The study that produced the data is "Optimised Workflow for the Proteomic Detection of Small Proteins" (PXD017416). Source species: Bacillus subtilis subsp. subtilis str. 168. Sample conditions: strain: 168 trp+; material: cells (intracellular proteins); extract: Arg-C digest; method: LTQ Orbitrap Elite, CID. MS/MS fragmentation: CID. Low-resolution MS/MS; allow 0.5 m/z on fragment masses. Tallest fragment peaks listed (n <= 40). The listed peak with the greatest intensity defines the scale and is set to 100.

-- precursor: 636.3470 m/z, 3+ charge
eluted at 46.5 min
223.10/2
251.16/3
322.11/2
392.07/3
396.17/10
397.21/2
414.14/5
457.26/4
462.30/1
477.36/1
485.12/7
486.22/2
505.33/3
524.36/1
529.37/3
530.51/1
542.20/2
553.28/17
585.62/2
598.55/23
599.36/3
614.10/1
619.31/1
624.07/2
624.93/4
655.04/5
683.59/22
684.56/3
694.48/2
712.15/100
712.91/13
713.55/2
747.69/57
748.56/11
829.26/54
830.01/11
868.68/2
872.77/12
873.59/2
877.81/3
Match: YSYAGGIPLETLIPKER
Match confidence: 0.99
Modified residues: none; Elemental formula: C88H139N21O26; Monoisotopic mass: 1906.0200 Da; Error: -0.4 ppm; Matched intensity: 81%; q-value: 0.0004; Taxon: Bacillus subtilis; Stretches of unproven order: P8-I13, P14-R17
Identified fragments:
- y4, 529.37
- y10^2, 598.55
- y11^2, 655.04
- y12^2, 683.59
- y13^2, 712.15
- y14^2, 747.69
- y15^2, 829.26
- y15^3, 553.28
- y16^2, 872.77
- b2, 251.16
- b3, 414.14
- b4, 485.12
- a2, 223.10
- a4, 457.26
- b3-H2O or b8-H2O^2, 396.17
- b4 iso1, 486.22
- y4 iso1, 530.51